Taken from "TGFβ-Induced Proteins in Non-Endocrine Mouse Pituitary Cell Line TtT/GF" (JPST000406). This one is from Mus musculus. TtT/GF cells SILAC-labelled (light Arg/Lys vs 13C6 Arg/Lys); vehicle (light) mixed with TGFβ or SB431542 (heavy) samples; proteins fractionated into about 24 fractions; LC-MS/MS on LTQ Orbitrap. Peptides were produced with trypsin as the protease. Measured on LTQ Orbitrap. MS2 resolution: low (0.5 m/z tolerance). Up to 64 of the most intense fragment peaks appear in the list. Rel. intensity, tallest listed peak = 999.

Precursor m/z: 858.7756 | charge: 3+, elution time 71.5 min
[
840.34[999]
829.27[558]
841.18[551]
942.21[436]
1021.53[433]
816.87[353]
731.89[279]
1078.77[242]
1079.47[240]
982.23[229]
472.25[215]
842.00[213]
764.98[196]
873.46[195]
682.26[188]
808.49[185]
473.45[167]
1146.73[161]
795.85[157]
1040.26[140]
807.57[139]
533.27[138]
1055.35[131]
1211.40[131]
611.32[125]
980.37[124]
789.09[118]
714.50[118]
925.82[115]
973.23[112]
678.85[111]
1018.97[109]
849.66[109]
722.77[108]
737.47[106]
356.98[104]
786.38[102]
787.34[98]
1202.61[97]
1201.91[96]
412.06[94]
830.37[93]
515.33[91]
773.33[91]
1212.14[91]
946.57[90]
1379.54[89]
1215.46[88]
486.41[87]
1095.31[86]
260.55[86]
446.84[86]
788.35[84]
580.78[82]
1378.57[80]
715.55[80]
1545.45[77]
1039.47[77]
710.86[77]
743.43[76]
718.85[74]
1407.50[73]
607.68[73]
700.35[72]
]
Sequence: AVLK[+6.0201]DPNDHTVC[+57.0215]YLLFANQSEK[+6.0201]
Certainty: secure, 99%
Next best: none close
Modified residues: a heavy SILAC label on K4, carbamidomethylation on C12 and a heavy SILAC label on K22
Calculated mass: 2573.2987 Da
Precursor error: +2.4 ppm
Share of listed intensity explained: 37%
Bond coverage: 11 of 21
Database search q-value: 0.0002
Precursor neutral mass: 2573.305 Da
Residues whose order the peaks leave open: A1-K4, P6-V11, Q19-E21
Peak labels:
515.33 b5-H2O+
533.27 b5+
611.32 y5+
678.85 b12++
682.26 y6+
816.87 b14++
829.27 y7+
830.37 y7+ 13C
873.46 b15++
942.21 y8+
973.23 y16++ or b17-H2O++
982.23 b17++
1021.53 y17++
1039.47 b18++
1055.35 y9+
1078.77 y18++
1202.61 y20++ or b21-H2O++
1211.40 b21++
1378.57 y11+